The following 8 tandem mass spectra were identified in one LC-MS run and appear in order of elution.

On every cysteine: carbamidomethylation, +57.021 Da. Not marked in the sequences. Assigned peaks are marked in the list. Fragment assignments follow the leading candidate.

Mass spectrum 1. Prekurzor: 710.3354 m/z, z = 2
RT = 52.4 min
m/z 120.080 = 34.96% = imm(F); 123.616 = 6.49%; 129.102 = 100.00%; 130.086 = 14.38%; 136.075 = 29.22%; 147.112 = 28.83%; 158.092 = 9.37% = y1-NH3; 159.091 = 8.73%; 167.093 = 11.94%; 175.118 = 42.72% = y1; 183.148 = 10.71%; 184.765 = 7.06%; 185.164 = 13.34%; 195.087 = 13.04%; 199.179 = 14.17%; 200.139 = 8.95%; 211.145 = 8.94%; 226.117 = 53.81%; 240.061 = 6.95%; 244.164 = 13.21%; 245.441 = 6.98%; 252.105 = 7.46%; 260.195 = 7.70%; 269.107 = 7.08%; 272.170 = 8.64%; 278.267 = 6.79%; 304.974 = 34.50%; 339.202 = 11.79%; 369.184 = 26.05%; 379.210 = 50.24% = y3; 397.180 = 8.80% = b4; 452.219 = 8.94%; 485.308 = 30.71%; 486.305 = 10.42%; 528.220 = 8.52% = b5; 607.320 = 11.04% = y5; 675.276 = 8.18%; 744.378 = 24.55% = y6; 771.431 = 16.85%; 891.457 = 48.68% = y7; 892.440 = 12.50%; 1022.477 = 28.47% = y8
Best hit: TTGHMFHIDFGR isolated at M+1
Reliability: very strong, 99%
Organism: Mus musculus

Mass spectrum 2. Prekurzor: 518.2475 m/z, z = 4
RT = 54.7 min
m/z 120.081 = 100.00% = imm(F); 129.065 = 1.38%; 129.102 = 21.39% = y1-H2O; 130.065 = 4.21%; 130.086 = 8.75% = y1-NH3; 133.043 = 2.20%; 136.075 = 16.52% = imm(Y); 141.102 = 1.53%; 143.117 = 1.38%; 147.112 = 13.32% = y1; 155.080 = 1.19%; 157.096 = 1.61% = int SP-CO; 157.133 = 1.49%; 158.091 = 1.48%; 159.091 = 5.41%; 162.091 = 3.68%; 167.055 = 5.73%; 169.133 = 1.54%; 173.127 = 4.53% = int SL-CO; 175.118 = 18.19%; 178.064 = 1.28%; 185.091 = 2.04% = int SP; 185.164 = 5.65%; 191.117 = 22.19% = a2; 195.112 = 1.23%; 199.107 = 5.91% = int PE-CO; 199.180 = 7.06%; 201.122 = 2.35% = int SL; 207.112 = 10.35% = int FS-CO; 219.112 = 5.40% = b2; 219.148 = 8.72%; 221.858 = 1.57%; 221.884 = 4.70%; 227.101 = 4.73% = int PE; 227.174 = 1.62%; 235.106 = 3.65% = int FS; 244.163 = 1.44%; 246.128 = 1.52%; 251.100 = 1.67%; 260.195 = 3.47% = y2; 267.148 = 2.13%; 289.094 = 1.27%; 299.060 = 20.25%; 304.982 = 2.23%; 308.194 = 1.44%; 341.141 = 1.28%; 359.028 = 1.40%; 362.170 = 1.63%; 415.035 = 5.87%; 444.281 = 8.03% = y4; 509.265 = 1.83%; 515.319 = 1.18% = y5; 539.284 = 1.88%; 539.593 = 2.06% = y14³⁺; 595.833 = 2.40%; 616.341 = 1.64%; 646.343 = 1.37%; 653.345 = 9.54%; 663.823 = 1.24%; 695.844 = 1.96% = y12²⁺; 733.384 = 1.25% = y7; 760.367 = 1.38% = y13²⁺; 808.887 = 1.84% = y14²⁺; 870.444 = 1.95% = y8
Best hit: AFFSPENYKDHSMAPSLK isolated at M+1
Reliability: very strong, 99%
Organism: Mus musculus

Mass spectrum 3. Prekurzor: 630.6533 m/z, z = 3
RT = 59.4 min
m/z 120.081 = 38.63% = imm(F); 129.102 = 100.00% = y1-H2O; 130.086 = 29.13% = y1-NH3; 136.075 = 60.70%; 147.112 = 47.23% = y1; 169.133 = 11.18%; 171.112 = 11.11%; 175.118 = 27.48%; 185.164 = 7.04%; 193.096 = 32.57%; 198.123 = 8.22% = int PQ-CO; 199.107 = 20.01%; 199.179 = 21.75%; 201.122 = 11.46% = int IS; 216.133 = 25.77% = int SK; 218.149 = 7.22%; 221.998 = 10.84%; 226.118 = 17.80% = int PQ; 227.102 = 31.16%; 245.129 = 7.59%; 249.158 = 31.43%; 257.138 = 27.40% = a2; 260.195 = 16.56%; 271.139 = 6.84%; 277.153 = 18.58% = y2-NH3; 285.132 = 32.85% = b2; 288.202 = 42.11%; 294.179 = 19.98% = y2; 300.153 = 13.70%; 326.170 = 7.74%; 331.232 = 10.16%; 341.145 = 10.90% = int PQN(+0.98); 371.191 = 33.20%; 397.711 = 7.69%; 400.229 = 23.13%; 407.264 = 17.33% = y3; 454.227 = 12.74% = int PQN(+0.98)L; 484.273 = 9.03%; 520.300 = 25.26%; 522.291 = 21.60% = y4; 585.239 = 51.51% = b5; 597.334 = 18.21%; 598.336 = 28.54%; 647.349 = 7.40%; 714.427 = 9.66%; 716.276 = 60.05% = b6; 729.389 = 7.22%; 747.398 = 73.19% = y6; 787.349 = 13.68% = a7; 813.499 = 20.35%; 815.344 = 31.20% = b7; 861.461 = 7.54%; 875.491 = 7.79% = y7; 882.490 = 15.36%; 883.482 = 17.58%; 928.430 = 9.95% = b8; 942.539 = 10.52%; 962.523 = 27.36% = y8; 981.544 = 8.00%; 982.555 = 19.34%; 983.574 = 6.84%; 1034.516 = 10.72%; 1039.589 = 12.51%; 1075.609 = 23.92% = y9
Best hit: HFGENMVISKPQN(+0.98)LFK
Reliability: very strong, 98%
Organism: Mus musculus

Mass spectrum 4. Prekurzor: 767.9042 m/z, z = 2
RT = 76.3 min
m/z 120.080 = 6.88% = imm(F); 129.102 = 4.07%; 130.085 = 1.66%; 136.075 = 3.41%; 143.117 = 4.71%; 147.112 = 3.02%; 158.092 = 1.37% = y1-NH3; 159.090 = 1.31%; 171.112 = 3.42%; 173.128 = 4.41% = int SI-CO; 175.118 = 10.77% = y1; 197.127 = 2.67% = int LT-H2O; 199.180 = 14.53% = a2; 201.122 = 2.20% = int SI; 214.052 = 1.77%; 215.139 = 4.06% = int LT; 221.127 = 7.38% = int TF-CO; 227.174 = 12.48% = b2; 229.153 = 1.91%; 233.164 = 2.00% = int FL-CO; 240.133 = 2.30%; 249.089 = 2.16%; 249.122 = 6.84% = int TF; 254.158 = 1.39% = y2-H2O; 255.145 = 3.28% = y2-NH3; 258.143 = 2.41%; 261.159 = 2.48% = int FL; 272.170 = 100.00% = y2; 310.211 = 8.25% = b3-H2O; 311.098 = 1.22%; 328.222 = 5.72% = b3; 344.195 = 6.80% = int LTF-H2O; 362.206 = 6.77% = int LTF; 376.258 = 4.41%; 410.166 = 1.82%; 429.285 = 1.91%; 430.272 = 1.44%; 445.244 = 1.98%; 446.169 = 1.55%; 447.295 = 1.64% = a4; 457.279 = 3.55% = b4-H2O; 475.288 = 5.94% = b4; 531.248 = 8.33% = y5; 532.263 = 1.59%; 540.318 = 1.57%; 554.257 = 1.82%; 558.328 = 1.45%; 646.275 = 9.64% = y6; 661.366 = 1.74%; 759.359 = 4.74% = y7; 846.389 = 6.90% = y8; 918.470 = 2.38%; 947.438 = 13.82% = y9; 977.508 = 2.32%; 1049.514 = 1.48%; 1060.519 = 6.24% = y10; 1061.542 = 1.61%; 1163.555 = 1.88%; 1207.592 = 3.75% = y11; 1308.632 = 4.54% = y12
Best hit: ILTFLTSIN(+0.98)GSDPR
Reliability: very strong, 99%
Organism: Mus musculus

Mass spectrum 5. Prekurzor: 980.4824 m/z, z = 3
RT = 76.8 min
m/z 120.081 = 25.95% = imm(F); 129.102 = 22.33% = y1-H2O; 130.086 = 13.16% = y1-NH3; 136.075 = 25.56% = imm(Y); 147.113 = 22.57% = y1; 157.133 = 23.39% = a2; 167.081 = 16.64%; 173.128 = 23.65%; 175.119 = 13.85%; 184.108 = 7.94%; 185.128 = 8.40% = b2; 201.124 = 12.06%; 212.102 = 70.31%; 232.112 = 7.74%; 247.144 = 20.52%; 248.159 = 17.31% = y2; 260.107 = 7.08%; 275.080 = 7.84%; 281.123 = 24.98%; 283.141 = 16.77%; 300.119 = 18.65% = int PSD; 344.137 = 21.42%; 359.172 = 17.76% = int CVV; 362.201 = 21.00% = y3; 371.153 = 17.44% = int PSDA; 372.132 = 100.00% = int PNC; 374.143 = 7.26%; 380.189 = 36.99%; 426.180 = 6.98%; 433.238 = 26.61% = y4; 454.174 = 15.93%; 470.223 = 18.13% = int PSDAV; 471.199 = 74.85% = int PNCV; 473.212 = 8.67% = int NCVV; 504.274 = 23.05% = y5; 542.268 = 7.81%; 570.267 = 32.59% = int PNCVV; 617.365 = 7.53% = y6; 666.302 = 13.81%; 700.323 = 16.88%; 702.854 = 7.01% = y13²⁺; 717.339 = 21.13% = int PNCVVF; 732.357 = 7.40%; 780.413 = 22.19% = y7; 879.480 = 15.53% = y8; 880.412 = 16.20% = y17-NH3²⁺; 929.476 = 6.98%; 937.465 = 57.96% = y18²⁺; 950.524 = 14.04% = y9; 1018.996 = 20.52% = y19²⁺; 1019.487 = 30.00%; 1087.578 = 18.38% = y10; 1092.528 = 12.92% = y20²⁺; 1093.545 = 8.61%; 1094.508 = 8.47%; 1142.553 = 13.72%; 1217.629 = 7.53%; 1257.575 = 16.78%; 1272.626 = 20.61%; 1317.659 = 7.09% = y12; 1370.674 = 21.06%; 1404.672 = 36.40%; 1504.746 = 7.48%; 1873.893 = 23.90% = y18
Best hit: AIPNCVVFYPSDAVSTEHAVYLAANTK isolated at M+2
Reliability: very strong, 98%
Organism: Mus musculus

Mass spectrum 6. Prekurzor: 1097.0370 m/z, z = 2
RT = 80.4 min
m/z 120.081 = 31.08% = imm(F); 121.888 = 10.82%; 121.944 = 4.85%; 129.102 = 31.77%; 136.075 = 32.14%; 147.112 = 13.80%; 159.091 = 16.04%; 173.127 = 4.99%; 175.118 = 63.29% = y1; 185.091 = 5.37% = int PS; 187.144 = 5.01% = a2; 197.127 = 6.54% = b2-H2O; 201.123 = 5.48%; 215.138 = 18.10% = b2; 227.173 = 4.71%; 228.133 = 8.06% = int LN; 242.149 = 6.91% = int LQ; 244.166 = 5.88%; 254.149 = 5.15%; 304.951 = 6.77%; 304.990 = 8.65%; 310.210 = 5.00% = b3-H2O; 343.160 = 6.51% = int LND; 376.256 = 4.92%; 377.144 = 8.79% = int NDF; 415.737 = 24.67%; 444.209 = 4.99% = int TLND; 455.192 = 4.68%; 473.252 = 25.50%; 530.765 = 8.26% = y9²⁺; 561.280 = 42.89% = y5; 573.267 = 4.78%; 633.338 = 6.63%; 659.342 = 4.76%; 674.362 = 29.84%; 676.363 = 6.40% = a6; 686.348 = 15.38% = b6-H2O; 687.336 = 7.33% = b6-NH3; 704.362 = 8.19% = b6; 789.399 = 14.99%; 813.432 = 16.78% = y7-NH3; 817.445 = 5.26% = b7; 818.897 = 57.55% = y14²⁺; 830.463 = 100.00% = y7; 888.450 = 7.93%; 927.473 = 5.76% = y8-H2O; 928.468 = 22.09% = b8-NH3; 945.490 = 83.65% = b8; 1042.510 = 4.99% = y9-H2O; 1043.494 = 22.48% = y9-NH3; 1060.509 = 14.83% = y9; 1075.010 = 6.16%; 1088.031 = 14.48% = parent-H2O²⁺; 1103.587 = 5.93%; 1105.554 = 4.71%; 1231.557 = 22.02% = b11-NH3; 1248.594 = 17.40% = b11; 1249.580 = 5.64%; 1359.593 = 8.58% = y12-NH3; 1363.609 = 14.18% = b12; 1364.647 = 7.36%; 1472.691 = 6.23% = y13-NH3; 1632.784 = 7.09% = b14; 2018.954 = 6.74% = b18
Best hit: ITLNDFLQGMN(+0.98)DIRPSAMR
Reliability: very strong, 99%
Organism: Mus musculus

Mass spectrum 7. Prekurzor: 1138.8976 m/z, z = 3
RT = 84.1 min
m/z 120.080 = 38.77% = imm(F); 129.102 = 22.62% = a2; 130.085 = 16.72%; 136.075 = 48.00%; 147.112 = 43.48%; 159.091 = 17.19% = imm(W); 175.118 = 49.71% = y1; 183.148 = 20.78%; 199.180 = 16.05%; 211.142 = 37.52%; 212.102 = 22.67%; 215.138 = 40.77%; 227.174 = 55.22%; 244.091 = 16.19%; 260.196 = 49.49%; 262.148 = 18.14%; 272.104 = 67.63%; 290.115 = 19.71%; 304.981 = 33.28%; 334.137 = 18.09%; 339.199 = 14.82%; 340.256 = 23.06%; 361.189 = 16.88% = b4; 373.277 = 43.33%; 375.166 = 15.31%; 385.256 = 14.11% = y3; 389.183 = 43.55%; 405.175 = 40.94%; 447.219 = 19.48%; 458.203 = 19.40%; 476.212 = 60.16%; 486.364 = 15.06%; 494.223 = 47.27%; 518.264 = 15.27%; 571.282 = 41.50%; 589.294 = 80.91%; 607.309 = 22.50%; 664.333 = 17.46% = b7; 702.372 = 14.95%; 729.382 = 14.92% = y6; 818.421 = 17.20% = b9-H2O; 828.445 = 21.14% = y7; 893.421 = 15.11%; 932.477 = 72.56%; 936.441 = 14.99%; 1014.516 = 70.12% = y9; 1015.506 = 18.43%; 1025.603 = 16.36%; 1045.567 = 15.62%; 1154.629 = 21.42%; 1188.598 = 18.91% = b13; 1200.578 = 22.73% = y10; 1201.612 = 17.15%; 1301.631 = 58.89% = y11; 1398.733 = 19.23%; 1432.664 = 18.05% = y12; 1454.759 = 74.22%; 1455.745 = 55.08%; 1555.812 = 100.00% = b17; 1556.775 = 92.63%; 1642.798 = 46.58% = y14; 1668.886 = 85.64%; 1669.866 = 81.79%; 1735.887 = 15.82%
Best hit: VGGFGFVATPSPAPGVNESPLMTWGEVENTPLR isolated at M+1
Reliability: strong, 90%
Organism: Mus musculus

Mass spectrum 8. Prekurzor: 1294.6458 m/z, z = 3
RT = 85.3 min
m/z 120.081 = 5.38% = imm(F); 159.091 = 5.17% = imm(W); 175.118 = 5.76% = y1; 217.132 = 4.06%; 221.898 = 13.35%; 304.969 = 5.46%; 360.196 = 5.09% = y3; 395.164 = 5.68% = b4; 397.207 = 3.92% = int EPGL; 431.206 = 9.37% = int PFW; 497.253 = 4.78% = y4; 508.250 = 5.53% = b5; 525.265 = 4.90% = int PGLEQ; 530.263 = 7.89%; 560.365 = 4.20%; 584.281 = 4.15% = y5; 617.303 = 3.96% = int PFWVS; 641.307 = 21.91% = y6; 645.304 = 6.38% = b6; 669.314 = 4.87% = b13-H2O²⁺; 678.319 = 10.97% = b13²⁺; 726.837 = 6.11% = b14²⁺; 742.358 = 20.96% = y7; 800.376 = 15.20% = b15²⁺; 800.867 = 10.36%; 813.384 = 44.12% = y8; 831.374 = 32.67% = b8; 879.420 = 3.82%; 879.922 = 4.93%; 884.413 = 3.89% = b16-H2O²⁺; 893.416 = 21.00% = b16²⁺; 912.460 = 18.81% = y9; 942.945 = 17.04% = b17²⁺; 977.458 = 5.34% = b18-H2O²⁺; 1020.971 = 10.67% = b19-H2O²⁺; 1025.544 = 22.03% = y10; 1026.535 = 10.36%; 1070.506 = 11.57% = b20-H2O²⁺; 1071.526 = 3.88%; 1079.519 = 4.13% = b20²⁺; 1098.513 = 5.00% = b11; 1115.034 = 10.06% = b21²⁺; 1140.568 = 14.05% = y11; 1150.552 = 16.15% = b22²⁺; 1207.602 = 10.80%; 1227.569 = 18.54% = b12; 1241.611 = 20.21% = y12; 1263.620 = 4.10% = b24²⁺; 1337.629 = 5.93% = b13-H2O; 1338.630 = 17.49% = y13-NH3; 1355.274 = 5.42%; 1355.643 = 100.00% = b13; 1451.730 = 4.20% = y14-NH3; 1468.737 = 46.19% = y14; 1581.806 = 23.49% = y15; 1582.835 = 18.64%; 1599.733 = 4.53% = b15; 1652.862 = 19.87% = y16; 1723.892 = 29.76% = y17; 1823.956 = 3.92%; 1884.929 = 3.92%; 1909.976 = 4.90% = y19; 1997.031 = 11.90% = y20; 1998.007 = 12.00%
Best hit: EAHGLHGEPGLEQPFWVSSVAALLNTDLVATGSHNAR isolated at M+1
Reliability: very strong, 98%
Organism: Mus musculus

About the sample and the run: The analysed material came from Mus musculus. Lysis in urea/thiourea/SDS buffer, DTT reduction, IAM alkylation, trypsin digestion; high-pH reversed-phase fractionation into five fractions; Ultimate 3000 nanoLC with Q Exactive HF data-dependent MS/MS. Sample details: material: male germ cells; fraction: fraction 4. Digestion was done with trypsin. The spectra come from Q Exactive HF, and fragmentation was by HCD.